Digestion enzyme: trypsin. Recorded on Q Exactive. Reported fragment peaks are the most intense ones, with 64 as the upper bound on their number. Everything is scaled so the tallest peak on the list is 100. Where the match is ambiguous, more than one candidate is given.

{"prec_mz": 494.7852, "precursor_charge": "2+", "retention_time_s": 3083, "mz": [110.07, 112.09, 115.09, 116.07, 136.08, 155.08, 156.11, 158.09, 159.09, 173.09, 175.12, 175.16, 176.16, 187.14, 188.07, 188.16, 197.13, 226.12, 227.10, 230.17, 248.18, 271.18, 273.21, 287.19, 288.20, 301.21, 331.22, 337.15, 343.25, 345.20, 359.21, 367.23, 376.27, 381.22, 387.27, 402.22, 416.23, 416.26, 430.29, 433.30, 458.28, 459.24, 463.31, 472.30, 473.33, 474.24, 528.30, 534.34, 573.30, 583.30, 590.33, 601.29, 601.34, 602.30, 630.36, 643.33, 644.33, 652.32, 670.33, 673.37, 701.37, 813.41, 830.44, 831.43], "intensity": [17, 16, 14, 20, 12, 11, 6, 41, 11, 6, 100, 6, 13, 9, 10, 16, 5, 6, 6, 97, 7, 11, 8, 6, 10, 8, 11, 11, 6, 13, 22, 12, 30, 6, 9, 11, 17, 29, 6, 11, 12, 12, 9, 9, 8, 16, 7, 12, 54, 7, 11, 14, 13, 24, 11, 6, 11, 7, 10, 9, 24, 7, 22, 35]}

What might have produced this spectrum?
(tmt)-AN(deam)ADVIR 98%

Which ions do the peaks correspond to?
112.09 [Imm-R-NH3]; 158.09 [y1-NH3]; 175.12 [y1]; 230.17 [tag ion]; 271.18 [y2-NH3]; 273.21 [a1]; 288.20 [y2]; 301.21 [b1]; 387.27 [y3]; 416.23 [b2]; 602.30 [b4]; 673.37 [a5]; 701.37 [b5]

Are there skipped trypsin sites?
None were missed.